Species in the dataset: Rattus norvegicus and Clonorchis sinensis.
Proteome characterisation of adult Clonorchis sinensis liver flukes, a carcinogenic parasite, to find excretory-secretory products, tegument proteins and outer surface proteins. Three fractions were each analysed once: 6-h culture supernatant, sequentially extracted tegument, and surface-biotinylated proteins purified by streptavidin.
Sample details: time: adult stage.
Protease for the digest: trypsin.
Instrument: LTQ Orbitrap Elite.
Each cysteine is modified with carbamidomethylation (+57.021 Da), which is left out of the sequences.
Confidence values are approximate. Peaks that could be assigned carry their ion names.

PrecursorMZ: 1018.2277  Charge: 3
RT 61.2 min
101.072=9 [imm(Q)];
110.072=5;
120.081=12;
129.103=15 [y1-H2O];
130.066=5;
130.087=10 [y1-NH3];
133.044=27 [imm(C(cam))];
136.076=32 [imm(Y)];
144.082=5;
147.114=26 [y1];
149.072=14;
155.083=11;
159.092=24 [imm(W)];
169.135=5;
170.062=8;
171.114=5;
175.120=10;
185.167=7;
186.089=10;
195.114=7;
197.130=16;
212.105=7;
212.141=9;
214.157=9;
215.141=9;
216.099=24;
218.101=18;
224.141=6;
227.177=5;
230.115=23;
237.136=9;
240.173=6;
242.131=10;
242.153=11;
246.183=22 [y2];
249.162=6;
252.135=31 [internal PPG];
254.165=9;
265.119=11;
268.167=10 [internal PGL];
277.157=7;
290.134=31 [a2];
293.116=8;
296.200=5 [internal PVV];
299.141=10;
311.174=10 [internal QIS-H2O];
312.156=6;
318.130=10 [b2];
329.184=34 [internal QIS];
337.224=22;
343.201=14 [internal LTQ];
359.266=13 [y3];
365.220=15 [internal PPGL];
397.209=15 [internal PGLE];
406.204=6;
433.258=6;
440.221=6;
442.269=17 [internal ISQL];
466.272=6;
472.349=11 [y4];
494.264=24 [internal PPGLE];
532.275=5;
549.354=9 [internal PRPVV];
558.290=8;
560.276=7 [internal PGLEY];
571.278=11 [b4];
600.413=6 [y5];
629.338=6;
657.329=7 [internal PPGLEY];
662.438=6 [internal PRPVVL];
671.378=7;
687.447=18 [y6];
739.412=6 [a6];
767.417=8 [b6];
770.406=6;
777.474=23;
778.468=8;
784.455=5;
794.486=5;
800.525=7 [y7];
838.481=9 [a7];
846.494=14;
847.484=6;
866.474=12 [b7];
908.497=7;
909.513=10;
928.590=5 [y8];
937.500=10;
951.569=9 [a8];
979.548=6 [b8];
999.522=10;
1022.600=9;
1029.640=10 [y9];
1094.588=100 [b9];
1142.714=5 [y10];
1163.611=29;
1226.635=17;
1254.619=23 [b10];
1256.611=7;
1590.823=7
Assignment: WMPRPVVLDCPPGLEYLTQISQLLVK
How sure: 99%
Modifications: only the fixed ones
Theoretical neutral mass: 3051.6290 Da
Precursor error: +10.6 ppm
Intensity explained: 54%
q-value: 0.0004
Observed mass: 3051.661 Da